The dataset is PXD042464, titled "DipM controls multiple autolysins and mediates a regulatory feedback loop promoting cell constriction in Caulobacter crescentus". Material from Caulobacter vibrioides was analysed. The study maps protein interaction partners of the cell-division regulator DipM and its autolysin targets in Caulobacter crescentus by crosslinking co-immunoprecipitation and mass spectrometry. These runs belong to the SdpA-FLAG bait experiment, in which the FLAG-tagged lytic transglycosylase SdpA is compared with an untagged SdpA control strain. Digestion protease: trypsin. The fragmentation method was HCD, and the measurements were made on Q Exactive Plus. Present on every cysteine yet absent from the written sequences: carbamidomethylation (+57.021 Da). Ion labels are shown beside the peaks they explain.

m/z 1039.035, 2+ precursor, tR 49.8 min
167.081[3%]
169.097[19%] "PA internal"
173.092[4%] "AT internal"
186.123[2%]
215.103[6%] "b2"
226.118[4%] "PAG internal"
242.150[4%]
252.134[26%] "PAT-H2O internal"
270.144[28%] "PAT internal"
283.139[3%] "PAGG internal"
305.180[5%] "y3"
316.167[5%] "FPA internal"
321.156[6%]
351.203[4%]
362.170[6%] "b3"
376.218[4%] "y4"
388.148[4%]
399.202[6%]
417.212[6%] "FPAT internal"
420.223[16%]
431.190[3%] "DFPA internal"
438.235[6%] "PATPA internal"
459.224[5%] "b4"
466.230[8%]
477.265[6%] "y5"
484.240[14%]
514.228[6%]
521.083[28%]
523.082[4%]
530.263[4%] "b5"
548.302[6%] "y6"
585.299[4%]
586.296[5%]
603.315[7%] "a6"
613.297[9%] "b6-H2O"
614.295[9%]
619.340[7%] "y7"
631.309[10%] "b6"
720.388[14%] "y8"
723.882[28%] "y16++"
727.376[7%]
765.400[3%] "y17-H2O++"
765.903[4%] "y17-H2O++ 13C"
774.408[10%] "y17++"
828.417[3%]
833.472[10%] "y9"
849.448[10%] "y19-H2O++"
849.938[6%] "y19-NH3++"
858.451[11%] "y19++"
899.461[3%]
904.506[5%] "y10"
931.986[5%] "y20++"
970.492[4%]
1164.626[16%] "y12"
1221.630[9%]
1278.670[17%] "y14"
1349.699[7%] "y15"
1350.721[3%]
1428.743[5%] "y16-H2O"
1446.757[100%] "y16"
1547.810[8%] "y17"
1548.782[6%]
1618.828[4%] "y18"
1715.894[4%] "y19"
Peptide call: VDFPATPAGGPYAITAATASAK (confidence 0.99)
Molecular formula: C94H145N23O30
Bond coverage: 16 of 21
Source protein: Sialic acid-specific 9-O-acetylesterase (CCNA_03151, A0A0H3CCH7)
Position in protein: 72-93
Protein's organism: Caulobacter vibrioides
Precursor neutral mass: 2076.055 Da